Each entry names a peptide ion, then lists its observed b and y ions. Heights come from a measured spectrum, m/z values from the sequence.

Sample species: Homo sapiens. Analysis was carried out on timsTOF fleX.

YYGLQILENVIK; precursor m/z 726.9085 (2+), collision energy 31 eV
260.197 (rel. 35) y2
327.134 (rel. 55) b2
359.265 (rel. 35) y3
384.155 (rel. 87) b3
473.308 (rel. 35) y4
497.239 (rel. 42) b4
602.351 (rel. 42) y5
625.298 (rel. 31) b5
715.435 (rel. 44) y6
738.382 (rel. 66) b6
828.519 (rel. 52) y7
851.466 (rel. 54) b7
956.578 (rel. 61) y8
980.509 (rel. 13) b8
1069.662 (rel. 5) y9
1094.552 (rel. 28) b9
1126.683 (rel. 100) y10
1193.620 (rel. 5) b10
1289.746 (rel. 4) y11
1306.704 (rel. 34) b11

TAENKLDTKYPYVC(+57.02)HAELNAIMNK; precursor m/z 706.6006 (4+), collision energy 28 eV
392.196 (rel. 80) y3
505.280 (rel. 100) y4
582.798 (rel. 97) b10²⁺
772.384 (rel. 67) b7
830.403 (rel. 77) y14²⁺
932.487 (rel. 75) y8
1003.524 (rel. 15) y9
1216.599 (rel. 85) b21²⁺

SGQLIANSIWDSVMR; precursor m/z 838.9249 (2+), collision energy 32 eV
273.119 (rel. 71) b3
306.159 (rel. 43) y2
386.203 (rel. 38) b4
405.228 (rel. 75) y3
492.260 (rel. 34) y4
499.287 (rel. 100) b5
570.325 (rel. 47) b6
607.287 (rel. 65) y5
684.367 (rel. 35) b7
771.400 (rel. 46) b8
793.366 (rel. 57) y6
884.484 (rel. 63) b9
906.450 (rel. 50) y7
993.482 (rel. 46) y8
1070.563 (rel. 45) b10
1107.525 (rel. 48) y9
1178.562 (rel. 46) y10
1185.590 (rel. 47) b11
1291.646 (rel. 32) y11
1404.730 (rel. 48) y12
1502.731 (rel. 28) b14

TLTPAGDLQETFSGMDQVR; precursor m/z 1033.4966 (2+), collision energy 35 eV
769.409 (rel. 88) b8
792.367 (rel. 82) y7
897.468 (rel. 43) b9
1026.510 (rel. 100) b10
1040.483 (rel. 71) y9
1169.526 (rel. 68) y10
1582.717 (rel. 14) y14

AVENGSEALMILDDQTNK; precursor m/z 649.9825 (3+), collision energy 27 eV
362.203 (rel. 100) y3
473.746 (rel. 83) y8²⁺
558.252 (rel. 46) b6
605.289 (rel. 82) y5
687.294 (rel. 71) b7
720.316 (rel. 83) y6
758.332 (rel. 38) b8
833.400 (rel. 72) y7
871.416 (rel. 54) b9
946.484 (rel. 68) y8
1002.456 (rel. 75) b10
1077.525 (rel. 80) y9
1115.540 (rel. 47) b11
1261.646 (rel. 37) y11